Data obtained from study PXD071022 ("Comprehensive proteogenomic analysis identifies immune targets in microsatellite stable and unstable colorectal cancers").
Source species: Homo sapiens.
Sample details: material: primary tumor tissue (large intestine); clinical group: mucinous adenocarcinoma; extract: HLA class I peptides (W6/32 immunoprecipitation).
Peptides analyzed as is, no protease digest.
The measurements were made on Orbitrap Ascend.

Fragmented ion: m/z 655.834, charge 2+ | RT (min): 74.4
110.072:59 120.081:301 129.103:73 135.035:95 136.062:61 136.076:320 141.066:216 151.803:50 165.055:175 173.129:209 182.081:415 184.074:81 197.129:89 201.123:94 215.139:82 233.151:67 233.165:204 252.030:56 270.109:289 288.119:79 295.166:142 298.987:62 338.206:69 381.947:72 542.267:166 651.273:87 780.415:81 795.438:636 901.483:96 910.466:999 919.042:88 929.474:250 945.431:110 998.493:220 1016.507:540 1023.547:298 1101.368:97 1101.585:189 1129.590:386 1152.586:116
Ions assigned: y1+ +Y (182.081), y2+ +L (295.166), y7+ (795.438), y8+ +D (910.466), y9+ +I (1023.547), y10+ +E (1152.586), b3+ +GTE (288.119), b9+ (929.474), b10+ +S (1016.507), b11+ +L (1129.590), b2-H2O+ (141.066), b3-H2O+ (270.109), b10-H2O+ (998.493), int SI-CO (173.129), int SI (201.123), immonium Y (136.076)
Rank 1: GTEIDGRSISLY
Conf.: 0.99
Alternative assignments: none in contention
Chemical formula: C56H91N15O21
Calculated mass: 1309.6514 Da
Intensity explained: 67%
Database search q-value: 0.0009
Organism: Homo sapiens
Observed mass: 1309.653 Da
Residues the ladder does not order: G1-T2, G6-I9